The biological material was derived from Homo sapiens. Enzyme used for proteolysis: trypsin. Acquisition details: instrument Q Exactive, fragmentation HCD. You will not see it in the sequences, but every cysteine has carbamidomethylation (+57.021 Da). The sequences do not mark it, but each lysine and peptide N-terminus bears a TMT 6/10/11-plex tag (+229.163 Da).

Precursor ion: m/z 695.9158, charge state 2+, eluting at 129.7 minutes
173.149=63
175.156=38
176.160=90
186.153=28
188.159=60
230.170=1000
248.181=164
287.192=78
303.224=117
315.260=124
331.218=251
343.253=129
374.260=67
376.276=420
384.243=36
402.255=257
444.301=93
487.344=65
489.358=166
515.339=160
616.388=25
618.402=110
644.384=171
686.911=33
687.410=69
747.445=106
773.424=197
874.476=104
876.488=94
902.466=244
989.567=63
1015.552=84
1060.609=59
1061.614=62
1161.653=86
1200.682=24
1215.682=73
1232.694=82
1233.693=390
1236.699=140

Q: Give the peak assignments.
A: 376.276 y1+ +K, 489.358 y2+ +I, 618.402 y3+ +E, 747.445 y4+ +E, 876.488 y5+ +E, 989.567 y6+ +L, 1060.609 y7+ +A, 331.218 b1+ +T, 402.255 b2+ +A, 515.339 b3+ +L, 644.384 b4+ +E, 773.424 b5+ +E, 902.466 b6+ +E, 1015.552 b7+ +I, 384.243 b2-H2O+, 303.224 a1+, 374.260 a2+, 487.344 a3+, 616.388 a4+, 874.476 a6+, 686.911 precursor-H2O++, 230.170 tag ion, 1061.614 y7+ isotope

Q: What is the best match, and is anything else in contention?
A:
- TALEEEIK: 0.99